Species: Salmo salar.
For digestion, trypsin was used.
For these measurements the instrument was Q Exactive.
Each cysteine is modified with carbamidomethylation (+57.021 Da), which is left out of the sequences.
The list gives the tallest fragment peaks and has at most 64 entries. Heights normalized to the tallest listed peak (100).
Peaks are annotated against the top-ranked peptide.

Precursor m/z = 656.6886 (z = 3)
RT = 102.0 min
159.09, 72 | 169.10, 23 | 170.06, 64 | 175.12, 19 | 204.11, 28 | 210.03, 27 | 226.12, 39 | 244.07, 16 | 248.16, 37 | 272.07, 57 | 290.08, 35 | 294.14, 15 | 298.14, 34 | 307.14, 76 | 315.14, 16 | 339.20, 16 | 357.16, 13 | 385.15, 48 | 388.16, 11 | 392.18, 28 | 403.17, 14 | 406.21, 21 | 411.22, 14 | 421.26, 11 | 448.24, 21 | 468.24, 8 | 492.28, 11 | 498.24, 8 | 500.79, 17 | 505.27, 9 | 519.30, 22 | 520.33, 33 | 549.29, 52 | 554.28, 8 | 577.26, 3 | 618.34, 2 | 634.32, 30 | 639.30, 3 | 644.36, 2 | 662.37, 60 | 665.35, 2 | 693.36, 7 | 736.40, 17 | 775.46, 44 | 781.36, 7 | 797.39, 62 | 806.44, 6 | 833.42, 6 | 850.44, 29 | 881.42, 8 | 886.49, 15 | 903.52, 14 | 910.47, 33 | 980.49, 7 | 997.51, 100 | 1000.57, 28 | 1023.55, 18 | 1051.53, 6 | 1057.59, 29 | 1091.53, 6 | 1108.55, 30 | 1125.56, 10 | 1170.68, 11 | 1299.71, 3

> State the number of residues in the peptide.
Number of residues: 19.

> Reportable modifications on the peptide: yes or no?
No modification to report.

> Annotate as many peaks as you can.
y2 248.16, y4 448.24, y5 549.29, y6 662.37, y7 775.46, y8 903.52, y9 1000.57, y9++ 500.79, y10 1057.59, y11 1170.68, y12 1299.71, y6-H2O 644.36, y8-NH3 886.49, y9-NH3++ 492.28, b8-NH3 781.36, int. PAE 298.14, int. PQI 339.20, int. PAEL 411.22, int. PAELG 468.24

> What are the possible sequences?
AAINMPAELGPQIITAETK, probability 0.99

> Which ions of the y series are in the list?
y2, y4, y5, y6, y7, y8, y9, y10, y11 and y12.

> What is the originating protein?
Venom factor isoform X1 (LOC106592053, A0ABM3DZ83), residues 446 to 464.

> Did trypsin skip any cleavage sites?
No missed sites.